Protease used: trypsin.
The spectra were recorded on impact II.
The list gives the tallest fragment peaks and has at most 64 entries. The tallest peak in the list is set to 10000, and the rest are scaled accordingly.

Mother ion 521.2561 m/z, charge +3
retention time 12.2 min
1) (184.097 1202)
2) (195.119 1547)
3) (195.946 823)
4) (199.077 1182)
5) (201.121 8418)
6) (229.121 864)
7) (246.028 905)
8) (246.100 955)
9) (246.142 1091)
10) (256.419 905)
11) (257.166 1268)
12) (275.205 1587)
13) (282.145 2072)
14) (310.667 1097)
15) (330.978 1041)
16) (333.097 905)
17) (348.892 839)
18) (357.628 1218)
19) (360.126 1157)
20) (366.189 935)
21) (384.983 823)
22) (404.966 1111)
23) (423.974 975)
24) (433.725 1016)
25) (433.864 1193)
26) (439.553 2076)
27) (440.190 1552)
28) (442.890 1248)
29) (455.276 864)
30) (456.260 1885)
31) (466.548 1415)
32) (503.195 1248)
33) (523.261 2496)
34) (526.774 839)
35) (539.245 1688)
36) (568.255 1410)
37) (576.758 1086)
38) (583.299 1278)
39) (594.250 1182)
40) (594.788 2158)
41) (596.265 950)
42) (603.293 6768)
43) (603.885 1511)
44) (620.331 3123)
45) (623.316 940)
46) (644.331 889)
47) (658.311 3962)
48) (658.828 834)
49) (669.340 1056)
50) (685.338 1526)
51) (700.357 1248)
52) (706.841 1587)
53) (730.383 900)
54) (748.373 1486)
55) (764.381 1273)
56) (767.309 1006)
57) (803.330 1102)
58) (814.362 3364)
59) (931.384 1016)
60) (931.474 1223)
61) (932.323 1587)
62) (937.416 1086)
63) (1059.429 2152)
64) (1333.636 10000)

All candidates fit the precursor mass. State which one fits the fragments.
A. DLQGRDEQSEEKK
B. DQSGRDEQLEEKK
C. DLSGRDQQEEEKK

Candidate A.

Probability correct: 90%
Fragment assignments: 275.205 is y2, 620.331 is y5, 310.667 is y5^2+, 748.373 is y6, 603.293 is y10^2+, 1333.636 is y11, 229.121 is b2, 685.338 is b6, 814.362 is b7, 730.383 is y6-H2O, 366.189 is y6-NH3^2+, 594.788 is y10-NH3^2+, 658.311 is y11-H2O^2+, 201.121 is a2, 455.276 is internal-LQGR